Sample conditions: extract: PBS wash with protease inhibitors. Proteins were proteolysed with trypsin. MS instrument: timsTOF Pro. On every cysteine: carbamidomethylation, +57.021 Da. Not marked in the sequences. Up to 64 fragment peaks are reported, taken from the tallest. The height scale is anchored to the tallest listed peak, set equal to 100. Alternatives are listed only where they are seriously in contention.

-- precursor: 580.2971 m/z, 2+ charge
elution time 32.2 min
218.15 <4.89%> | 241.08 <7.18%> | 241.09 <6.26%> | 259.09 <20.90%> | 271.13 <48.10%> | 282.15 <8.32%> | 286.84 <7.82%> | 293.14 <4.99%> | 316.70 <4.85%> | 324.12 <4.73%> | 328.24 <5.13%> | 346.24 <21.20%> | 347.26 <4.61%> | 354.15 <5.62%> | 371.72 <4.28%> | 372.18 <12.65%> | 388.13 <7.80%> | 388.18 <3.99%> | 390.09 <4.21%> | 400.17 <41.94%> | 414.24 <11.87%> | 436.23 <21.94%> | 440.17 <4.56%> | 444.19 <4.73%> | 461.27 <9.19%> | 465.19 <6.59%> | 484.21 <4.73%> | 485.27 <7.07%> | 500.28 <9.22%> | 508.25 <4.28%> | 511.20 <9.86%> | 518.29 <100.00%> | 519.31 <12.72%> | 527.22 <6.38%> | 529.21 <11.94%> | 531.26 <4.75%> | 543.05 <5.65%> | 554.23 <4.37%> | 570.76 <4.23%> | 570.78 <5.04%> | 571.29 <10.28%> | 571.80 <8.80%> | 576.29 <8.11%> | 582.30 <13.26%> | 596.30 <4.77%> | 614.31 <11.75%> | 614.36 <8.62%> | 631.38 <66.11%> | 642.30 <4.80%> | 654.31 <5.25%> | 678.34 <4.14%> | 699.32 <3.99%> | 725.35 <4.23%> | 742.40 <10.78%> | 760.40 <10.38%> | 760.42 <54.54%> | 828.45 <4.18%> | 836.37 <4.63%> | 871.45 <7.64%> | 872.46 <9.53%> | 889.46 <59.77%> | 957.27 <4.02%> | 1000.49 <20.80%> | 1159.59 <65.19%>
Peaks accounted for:
y2+ +AK: 218.15
y3+ +K: 346.24
y4+ +D: 461.27
y5+ +G: 518.29
y6+ +L: 631.38
y7+ +E: 760.42
y8+ +E: 889.46
b2+ +[Formyl]-IE: 271.13
b3+ +E: 400.17
b4+ +E: 529.21
b5+ +L: 642.30
b6+ +G: 699.32
y3-H2O+: 328.24
y5-H2O+: 500.28
y7-H2O+: 742.40
y8-H2O+: 871.45
y8-H2O++: 436.23
y9-H2O+: 1000.49
b4-H2O+: 511.20
a3+: 372.18
precursor-H2O++: 571.29
precursor+: 1159.59
internal EE-H2O: 241.08
internal EE: 259.09
internal LGDK: 414.24
Leading candidate: [Formyl]-IEEELGDKAK
Confidence: fairly confident, 85%
PTMs: formylation on the N-terminus
Molecular formula: C49H82N12O20
Calculated mass: 1158.5768 Da
Bond coverage: 7 of 9
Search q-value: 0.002